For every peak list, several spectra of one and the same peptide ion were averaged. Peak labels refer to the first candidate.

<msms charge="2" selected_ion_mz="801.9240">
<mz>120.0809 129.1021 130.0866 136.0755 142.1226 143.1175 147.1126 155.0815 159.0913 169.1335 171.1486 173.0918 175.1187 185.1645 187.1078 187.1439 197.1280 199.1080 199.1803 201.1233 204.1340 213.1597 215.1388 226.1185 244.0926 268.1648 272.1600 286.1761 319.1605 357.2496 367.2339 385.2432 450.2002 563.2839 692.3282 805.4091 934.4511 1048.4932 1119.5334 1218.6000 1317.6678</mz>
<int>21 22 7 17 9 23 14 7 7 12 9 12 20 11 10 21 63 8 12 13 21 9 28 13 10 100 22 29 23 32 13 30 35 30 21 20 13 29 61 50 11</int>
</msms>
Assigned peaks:
147.1126  y_1
204.1340  y_2
319.1605  y_3
450.2002  y_4
563.2839  y_5
692.3282  y_6
805.4091  y_7
934.4511  y_8
1048.4932  y_9
1119.5334  y_10
1218.6000  y_11
1317.6678  y_12
215.1388  b_2
286.1761  b_3
385.2432  b_4
129.1021  y_1-H2O
130.0866  y_1-NH3
187.1078  y_2-NH3
197.1280  b_2-H2O
268.1648  b_3-H2O
367.2339  b_4-H2O
187.1439  a_2
357.2496  a_4
155.0815  internal-TA-H2O
173.0918  internal-TA
244.0926  internal-NE
272.1600  internal-TAV
Interpretation: LTAVVANELEIMDGK, probability 99%
Formula: C69H119N17O24S
Monoisotopic mass: 1601.8335 Da
Explained intensity: 80%
Source protein: Phosphoserine phosphatase (serB, P0AGB0)
Residues: 220-234
Residues the ladder does not order: L1-T2

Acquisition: Organism(s): Escherichia coli. MS/MS fragmentation: HCD.